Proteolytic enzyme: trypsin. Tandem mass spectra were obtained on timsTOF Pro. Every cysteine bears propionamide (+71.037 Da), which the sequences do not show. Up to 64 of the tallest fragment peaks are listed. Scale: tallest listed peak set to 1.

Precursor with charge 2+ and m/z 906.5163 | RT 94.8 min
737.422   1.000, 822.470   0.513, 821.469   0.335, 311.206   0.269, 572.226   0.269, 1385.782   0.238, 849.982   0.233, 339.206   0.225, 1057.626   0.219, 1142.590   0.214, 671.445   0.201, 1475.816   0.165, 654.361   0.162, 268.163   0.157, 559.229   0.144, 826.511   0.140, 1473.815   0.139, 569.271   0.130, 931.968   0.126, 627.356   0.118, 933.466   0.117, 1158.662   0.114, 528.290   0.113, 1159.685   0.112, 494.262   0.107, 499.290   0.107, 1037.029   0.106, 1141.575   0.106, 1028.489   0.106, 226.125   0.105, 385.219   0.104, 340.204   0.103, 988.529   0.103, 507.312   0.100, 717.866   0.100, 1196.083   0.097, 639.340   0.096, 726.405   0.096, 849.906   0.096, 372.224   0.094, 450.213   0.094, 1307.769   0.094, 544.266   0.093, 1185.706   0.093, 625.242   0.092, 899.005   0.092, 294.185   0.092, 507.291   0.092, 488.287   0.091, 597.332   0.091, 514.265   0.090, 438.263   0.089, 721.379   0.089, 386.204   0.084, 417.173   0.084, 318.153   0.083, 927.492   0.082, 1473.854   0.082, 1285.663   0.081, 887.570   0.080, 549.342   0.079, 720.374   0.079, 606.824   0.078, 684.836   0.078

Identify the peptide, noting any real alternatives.
IGPAPAFTGDTIALNIIK (confident)

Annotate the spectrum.
268.163 = b3+, 311.206 = a4+, 339.206 = b4+, 507.291 = b6+, 654.361 = b7+, 671.445 = y6+, 737.422 = y14++, 821.469 = y16++, 849.982 = y17++, 1028.489 = b11+, 1057.626 = y10+, 1141.575 = b12+, 1158.662 = y11+, 1473.815 = y14+

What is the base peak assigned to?
m/z 737.422 = y14++; the last 14 residues (PAFTGDTIALNIIK), charge 2+.

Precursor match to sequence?
Error -0.7 ppm vs. calculated m/z 906.5169.